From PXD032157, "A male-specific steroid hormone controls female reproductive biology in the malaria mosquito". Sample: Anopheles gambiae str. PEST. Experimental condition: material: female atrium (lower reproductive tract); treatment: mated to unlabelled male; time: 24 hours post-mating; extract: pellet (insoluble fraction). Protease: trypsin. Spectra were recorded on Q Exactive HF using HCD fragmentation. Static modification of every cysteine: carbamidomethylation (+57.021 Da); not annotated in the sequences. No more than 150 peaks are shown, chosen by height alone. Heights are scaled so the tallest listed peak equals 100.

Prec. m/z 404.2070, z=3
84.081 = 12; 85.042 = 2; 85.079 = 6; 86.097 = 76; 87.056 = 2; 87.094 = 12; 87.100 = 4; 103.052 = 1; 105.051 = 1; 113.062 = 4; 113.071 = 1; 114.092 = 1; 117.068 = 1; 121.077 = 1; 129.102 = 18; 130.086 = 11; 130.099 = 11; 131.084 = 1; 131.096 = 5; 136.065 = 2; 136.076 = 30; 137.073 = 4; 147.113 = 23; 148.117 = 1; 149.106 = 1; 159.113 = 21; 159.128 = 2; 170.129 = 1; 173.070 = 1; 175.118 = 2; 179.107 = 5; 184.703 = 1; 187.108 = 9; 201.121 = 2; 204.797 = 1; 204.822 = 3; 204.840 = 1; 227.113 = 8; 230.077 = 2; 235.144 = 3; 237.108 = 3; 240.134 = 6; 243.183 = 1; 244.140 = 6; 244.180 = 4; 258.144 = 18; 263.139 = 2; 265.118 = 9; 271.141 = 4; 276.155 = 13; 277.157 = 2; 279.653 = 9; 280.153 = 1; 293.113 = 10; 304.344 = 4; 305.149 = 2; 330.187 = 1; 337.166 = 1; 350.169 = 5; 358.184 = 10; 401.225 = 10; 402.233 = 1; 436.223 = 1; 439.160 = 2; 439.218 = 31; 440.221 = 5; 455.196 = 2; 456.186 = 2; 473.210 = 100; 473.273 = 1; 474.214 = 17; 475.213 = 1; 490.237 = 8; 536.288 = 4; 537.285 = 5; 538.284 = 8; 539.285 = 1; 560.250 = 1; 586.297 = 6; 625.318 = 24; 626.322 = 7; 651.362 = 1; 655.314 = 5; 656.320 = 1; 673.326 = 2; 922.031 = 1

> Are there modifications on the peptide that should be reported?
No, none.

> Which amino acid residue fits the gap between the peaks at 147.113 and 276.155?
The spacing of 129.042 matches glutamate (E), whose residue mass is 129.043.

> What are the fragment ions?
147.113 y1 | 276.155 y2 | 439.218 y3 | 538.284 y4 | 625.318 y5 | 244.140 b2 | 358.184 b3 | 473.210 b4 | 237.108 b4^2+ | 586.297 b5 | 673.326 b6 | 337.166 b6^2+ | 129.102 y1-H2O | 130.086 y1-NH3 | 258.144 y2-H2O | 227.113 b2-NH3 | 455.196 b4-H2O | 456.186 b4-NH3 | 655.314 b6-H2O | 330.187 a3 | 159.113 internal SV-CO | 187.108 internal SV | 201.121 internal IS | 230.077 internal ND | 235.144 internal VY-CO | 263.139 internal VY | 265.118 internal YE-CO | 293.113 internal YE | 350.169 internal SVY | 84.081 K-NH3 immonium | 86.097 L/I immonium | 87.056 N immonium | 136.076 Y immonium | 87.100 L/I immonium isotope | 148.117 y1 isotope | 277.157 y2 isotope | 440.221 y3 isotope | 474.214 b4 isotope | 475.213 b4 2nd isotope | 539.285 y4 isotope | 626.322 y5 isotope | 656.320 b6-H2O isotope

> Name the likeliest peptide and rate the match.
SRNDISVYEK [almost certain]

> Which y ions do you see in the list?
y1, y2, y3, y4 and y5.